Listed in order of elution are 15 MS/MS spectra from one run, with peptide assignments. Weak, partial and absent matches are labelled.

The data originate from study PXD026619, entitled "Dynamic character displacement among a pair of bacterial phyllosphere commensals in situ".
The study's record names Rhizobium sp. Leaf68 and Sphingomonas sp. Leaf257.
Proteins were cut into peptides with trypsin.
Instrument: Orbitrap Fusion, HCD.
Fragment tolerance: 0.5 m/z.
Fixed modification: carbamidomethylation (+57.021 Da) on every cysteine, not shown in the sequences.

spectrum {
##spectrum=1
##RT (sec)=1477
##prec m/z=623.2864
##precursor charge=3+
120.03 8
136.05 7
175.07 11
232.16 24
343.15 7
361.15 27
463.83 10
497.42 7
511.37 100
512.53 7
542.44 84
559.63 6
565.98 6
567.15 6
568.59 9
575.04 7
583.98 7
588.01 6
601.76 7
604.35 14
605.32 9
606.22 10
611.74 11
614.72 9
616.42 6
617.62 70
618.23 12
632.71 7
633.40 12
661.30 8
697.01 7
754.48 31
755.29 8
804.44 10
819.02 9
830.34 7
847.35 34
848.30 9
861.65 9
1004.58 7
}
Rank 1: QDFGRQDFGGRQN(deam)EGR
Assignment confidence: highly likely, 95%
Share of listed intensity explained: 68%; Bond coverage: 7 of 15; Source protein: DUF2171 domain-containing protein (N4G62_07690, A0ABU5LPN5)
Assignments:
175.07 y1
232.16 y2
361.15 y3
511.37 y9++
568.59 y10++
542.44 y14+++
697.01 b12++
754.48 b13++
819.02 b14++
343.15 y3-H2O
830.34 b7-NH3
604.35 y5 or b5
847.35 b7 or b15++
617.62 prec-H2O+++
120.03 imm(F)

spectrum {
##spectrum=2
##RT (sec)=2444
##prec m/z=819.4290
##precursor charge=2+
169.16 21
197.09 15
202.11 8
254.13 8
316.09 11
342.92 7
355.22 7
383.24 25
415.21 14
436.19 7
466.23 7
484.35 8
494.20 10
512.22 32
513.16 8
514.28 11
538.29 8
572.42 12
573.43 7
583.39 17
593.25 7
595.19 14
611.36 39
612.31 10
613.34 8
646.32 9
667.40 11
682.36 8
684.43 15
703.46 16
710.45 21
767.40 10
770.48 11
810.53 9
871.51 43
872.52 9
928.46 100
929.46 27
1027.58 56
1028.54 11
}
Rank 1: PVGEEVVGPAGPTTATR
Assignment confidence: almost certain, 99%
Share of listed intensity explained: 81%; Bond coverage: 9 of 16
Assignments:
646.32 y6
703.46 y7
871.51 y9
436.19 y9++
928.46 y10
1027.58 y11
514.28 y11++
197.09 b2
254.13 b3
383.24 b4
512.22 b5
611.36 b6
710.45 b7
767.40 b8
494.20 b5-H2O
593.25 b6-H2O
169.16 a2
355.22 a4
484.35 a5
583.39 a6
682.36 a7
810.53 prec-H2O++
513.16 b5 iso1
612.31 b6 iso1
872.52 y9 iso1
929.46 y10 iso1
1028.54 y11 iso1

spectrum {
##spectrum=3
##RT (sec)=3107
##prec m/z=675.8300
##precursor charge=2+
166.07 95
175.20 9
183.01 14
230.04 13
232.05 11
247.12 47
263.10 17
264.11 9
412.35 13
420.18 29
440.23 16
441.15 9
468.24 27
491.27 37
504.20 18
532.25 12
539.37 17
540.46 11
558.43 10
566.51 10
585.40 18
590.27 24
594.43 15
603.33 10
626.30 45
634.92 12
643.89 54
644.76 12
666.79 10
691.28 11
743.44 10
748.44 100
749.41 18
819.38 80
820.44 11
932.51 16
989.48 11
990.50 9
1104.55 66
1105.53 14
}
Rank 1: VM(ox)N(deam)GLAGTVAGMGR
Assignment confidence: almost certain, 98%
Share of listed intensity explained: 64%; Bond coverage: 12 of 13
Assignments:
175.20 y1
232.05 y2
420.18 y4
491.27 y5
590.27 y6
691.28 y7
748.44 y8
819.38 y9
932.51 y10
989.48 y11
1104.55 y12
626.30 y13++
247.12 b2
532.25 b5
603.33 b6
230.04 b2-NH3
585.40 b6-H2O
504.20 a5
666.79 prec-H2O++
749.41 y8 iso1
820.44 y9 iso1
990.50 y11 iso1
1105.53 y12 iso1

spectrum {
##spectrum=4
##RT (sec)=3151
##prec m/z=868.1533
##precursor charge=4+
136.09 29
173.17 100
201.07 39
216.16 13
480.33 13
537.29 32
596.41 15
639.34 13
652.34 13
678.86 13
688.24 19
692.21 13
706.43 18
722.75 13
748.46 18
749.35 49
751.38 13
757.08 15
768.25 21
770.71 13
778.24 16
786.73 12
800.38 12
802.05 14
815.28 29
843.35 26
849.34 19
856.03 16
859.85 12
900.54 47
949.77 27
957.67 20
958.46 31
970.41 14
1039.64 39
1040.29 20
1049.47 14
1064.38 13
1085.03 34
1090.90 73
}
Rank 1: SITAYRELDQSQYDNGGQNSTTFKPN(deam)GSFSR
Assignment confidence: about even, 55%
Runners-up: SITAYRELDQSQYDNGGQN(deam)STTFKPNGSFSR [less likely, 5%]
Same sequence; the site is what is uncertain.
Assignments for the first candidate:
1040.29 y9
815.28 y15++
843.35 y16++
900.54 y17++
639.34 y18+++
1039.64 y19++
1090.90 y29+++
201.07 b2
692.21 b6
1049.47 b9
778.24 b13++
173.17 a2
949.77 b17++ or y18-NH3++
136.09 imm(Y)

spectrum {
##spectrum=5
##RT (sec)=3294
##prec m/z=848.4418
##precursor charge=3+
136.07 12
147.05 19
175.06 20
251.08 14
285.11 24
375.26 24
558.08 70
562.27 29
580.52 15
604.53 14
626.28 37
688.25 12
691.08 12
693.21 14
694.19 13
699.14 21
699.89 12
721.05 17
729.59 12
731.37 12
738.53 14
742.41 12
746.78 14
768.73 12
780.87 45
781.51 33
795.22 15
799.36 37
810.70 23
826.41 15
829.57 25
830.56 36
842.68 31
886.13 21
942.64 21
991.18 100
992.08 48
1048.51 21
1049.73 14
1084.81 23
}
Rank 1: IGNYNPLLAKDNDQRVQLDAER isolated at M+1
Assignment confidence: almost certain, 99%
Share of listed intensity explained: 52%; Bond coverage: 12 of 21; Source protein: 30S ribosomal protein S16 (rpsP, A0ABU5LND6)
Assignments:
175.06 y1
375.26 y3
731.37 y6
830.56 y7
558.08 y9++
829.57 y14++
886.13 y15++
942.64 y16++
991.18 y17++
1048.51 y18++
699.14 y18+++
810.70 y21+++
285.11 b3
562.27 b5
721.05 y12-H2O++
1084.81 b19++ or b10
136.07 imm(Y)

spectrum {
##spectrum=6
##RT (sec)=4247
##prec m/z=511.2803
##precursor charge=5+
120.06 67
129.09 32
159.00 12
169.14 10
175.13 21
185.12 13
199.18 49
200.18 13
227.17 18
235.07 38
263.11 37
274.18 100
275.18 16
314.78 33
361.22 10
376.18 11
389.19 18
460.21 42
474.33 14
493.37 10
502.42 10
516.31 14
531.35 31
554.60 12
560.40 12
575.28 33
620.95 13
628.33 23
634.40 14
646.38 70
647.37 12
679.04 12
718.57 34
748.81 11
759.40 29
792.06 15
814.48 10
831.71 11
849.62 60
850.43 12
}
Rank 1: LIAAAKPHADRIVTFGFDPAADVR isolated at M+1
Assignment confidence: almost certain, 99%
Share of listed intensity explained: 46%; Bond coverage: 12 of 23; Source protein: UDP-N-acetylmuramoyl-tripeptide--D-alanyl-D-alanine ligase (murF, A0ABU5LRW9)
Assignments:
175.13 y1
274.18 y2
389.19 y3
460.21 y4
531.35 y5
628.33 y6
314.78 y6++
474.33 y9++
560.40 y15+++
227.17 b2
185.12 b4++
679.04 b13++
831.71 b16++
199.18 a2
120.06 imm(F)

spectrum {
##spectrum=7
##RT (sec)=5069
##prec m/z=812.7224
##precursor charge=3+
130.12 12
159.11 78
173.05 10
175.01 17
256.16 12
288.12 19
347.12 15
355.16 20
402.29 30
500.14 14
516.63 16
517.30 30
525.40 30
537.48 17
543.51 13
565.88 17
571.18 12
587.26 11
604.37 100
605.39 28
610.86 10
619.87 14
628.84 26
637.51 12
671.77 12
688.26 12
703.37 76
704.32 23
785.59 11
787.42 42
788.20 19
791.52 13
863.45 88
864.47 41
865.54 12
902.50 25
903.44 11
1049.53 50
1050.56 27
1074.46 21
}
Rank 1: VREDSTVDN(deam)GLSLWCVSDNLR
Assignment confidence: highly likely, 90%
Share of listed intensity explained: 76%; Bond coverage: 13 of 20; Source protein: Aspartate-semialdehyde dehydrogenase (asd, A0A7Y7QS36)
Assignments:
175.01 y1
288.12 y2
402.29 y3
517.30 y4
604.37 y5
703.37 y6
863.45 y7
1049.53 y8
525.40 y8++
256.16 b2
587.26 b5
688.26 b6
902.50 b8
1074.46 b10
628.84 b12-H2O++
787.42 b7 or b14++
159.11 imm(W)
605.39 y5 iso1
704.32 y6 iso1
864.47 y7 iso1
903.44 b8 iso1
1050.56 y8 iso1

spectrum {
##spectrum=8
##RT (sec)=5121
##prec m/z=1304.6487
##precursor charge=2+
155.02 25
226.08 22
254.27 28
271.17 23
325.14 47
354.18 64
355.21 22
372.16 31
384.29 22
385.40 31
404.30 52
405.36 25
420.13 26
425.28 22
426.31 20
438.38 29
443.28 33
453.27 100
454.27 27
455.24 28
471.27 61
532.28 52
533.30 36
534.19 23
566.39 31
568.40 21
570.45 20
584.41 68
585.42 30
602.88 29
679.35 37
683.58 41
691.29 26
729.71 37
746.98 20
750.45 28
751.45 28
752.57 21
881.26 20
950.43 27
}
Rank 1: AAQTVIVTGAESGIGAACAEAFGATGAR isolated at M+1
Assignment confidence: highly likely, 90%
Share of listed intensity explained: 53%; Bond coverage: 10 of 27; Source protein: SDR family oxidoreductase (N4G62_12520, A0ABU5LSE0)
Assignments:
404.30 y4
532.28 y6
679.35 y7
750.45 y8
950.43 y10
271.17 b3
372.16 b4
471.27 b5
584.41 b6
683.58 b7
254.27 b3-NH3
354.18 b4-H2O
453.27 b5-H2O
566.39 b6-H2O
443.28 a5
585.42 b6 iso1

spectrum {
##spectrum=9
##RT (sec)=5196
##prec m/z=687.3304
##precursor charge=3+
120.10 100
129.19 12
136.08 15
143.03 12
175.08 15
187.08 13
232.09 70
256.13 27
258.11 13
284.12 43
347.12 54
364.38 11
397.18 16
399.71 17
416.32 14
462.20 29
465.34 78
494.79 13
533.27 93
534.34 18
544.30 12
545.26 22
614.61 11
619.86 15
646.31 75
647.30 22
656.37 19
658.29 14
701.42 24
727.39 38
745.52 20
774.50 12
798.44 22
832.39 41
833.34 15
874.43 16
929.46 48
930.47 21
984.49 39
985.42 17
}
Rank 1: KSDPDLAAADFPWIADN(deam)GR
Assignment confidence: almost certain, 99%
Share of listed intensity explained: 74%; Bond coverage: 12 of 18
Assignments:
175.08 y1
232.09 y2
347.12 y3
462.20 y4
533.27 y5
646.31 y6
832.39 y7
929.46 y8
465.34 y8++
656.37 b6
727.39 b7
364.38 b7++
798.44 b8
399.71 b8++
984.49 b10
614.61 b12++
658.29 y12-H2O++
120.10 imm(F)
534.34 y5 iso1
647.30 y6 iso1
833.34 y7 iso1
930.47 y8 iso1
985.42 b10 iso1

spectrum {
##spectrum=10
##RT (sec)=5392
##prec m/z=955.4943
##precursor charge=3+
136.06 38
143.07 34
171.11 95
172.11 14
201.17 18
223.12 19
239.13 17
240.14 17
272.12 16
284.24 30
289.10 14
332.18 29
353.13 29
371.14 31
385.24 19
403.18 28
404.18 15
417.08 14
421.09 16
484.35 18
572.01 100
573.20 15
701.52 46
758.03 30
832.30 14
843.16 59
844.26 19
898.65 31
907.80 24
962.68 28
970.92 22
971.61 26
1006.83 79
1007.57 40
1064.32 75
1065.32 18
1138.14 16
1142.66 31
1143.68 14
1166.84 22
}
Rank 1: VALSYGFDAQQGLISGN(deam)GGNPYLRPIR
Assignment confidence: about even, 40%
Assignments:
385.24 y3
1142.66 y10
572.01 y10++
701.52 y13++
758.03 y14++
843.16 y16++
970.92 y18++
1006.83 y19++
1064.32 y20++
832.30 y23+++
171.11 b2
284.24 b3
371.14 b4
353.13 b4-H2O
143.07 a2
136.06 imm(Y)
1143.68 y10 iso1

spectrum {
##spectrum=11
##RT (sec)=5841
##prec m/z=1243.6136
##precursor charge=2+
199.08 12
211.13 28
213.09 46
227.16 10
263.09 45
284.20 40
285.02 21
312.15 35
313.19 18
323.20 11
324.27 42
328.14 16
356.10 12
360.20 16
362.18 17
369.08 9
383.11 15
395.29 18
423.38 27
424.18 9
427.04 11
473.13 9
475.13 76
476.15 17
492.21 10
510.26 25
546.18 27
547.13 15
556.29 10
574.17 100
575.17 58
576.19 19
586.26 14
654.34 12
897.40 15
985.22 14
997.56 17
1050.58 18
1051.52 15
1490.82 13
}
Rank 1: M(ox)DPDVPLIVPEVNPDAIDGYTAK isolated at M+1
Assignment confidence: more likely than not, 80%
Assignments:
654.34 y6
1050.58 y10
263.09 b2
360.20 b3
475.13 b4
574.17 b5
897.40 b8
556.29 b5-H2O
546.18 a5
476.15 b4 iso1
1051.52 y10 iso1

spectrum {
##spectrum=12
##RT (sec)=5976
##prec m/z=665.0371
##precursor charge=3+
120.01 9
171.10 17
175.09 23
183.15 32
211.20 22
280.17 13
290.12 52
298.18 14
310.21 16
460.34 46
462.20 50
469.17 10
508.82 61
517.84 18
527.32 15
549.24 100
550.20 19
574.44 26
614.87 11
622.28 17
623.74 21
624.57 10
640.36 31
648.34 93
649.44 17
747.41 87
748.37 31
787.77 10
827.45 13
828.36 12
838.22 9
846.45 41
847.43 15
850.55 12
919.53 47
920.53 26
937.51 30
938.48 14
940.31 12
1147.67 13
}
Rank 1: LPSGTIAPLSPLVVVSGDN(deam)R
Assignment confidence: highly likely, 95%
Share of listed intensity explained: 89%; Bond coverage: 13 of 19
Assignments:
175.09 y1
290.12 y2
462.20 y4
549.24 y5
648.34 y6
747.41 y7
846.45 y8
211.20 b2
298.18 b3
640.36 b7
850.55 b9
937.51 b10
469.17 b10++
517.84 b11++
1147.67 b12
574.44 b12++
623.74 b13++
280.17 b3-H2O
622.28 b7-H2O
919.53 b10-H2O
460.34 b10-H2O++
508.82 b11-H2O++
614.87 b13-H2O++
183.15 a2
550.20 y5 iso1
649.44 y6 iso1
748.37 y7 iso1
847.43 y8 iso1
920.53 b10-H2O iso1
938.48 b10 iso1

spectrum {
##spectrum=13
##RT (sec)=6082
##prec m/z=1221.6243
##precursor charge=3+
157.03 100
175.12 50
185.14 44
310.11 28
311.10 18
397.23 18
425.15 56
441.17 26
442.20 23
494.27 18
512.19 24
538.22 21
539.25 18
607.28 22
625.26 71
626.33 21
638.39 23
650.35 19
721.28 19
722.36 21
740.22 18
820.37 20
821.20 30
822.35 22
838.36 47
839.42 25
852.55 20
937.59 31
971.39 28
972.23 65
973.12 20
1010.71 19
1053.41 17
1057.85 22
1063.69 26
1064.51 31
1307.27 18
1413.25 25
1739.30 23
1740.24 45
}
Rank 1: SPPDDINVVIEVPTGGEPVKYEFDKASGALFVDR isolated at M+2
Assignment confidence: about even, 45%
Runners-up: SPPDDLNVVIEVPTGGEPVKYEFDKASGALFVDR isolated at M+2 [about even, 45%]
Leucine and isoleucine cannot be told apart here.
Assignments for the first candidate:
175.12 y1
1063.69 y10
971.39 y17++
1064.51 y19++
1739.30 y32++
185.14 b2
397.23 b4
512.19 b5
625.26 b6
838.36 b8
937.59 b9
494.27 b5-H2O
607.28 b6-H2O
721.28 b7-H2O
722.36 b7-NH3
820.37 b8-H2O
157.03 a2 or y1-H2O
626.33 b6 iso1
839.42 b8 iso1

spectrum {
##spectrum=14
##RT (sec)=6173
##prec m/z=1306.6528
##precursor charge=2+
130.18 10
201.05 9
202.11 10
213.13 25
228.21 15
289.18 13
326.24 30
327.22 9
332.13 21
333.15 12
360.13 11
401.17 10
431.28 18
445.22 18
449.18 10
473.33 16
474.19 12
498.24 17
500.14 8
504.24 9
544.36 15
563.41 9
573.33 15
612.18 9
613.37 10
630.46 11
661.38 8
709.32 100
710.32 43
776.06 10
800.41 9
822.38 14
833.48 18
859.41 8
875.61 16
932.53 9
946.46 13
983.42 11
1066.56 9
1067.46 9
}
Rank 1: IVLFASEDAVQPYIN(deam)ELPYCAAK
Assignment confidence: highly likely, 85%
Share of listed intensity explained: 57%; Bond coverage: 11 of 22; Source protein: SDR family oxidoreductase (N4G62_06805, A0ABU5LP65)
Assignments:
289.18 y3
449.18 y4
612.18 y5
709.32 y6
822.38 y7
1066.56 y9
213.13 b2
326.24 b3
473.33 b4
544.36 b5
946.46 b9
130.18 y1-NH3
201.05 y2-NH3
431.28 y4-H2O
613.37 b6-H2O
445.22 a4
710.32 y6 iso1

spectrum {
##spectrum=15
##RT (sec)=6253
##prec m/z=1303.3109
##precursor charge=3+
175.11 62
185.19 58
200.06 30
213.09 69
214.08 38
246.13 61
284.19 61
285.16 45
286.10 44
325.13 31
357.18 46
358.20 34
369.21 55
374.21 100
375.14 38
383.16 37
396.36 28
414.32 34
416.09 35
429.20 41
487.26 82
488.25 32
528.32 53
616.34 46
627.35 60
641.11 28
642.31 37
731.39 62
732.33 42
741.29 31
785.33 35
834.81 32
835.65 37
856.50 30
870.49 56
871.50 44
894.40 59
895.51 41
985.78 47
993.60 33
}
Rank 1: VIAIDEVPERLAMAEAGGAETINFAETDVYDELQAR isolated at M+1
Assignment confidence: highly likely, 90%
Share of listed intensity explained: 42%; Bond coverage: 10 of 35; Source protein: Glutathione-dependent formaldehyde dehydrogenase (HKX05_19815, A0A7Y7QYK4)
Assignments:
175.11 y1
246.13 y2
374.21 y3
487.26 y4
616.34 y5
731.39 y6
894.40 y7
993.60 y8
213.09 b2
284.19 b3
185.19 a2
488.25 y4 iso1
895.51 y7 iso1